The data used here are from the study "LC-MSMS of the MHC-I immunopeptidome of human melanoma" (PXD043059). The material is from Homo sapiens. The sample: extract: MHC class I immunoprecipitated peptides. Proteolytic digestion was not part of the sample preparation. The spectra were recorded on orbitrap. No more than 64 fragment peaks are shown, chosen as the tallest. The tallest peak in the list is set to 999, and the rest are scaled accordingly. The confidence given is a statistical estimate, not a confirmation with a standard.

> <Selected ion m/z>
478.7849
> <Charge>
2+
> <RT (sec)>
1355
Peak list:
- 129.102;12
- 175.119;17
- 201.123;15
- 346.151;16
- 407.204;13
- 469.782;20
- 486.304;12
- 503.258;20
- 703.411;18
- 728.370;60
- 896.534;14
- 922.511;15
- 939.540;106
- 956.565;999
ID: PREKLASR [high]
Modifications: none; Elemental formula: C40H73N15O12; Error: -1.1 ppm; Bonds covered: 2 of 7; Organism: Homo sapiens; Residues whose order the peaks leave open: P1-R2, E3-S7
Annotated peaks: 175.119 = y1, 703.411 = y6, 469.782 = p-H2O 2+, 956.565 = p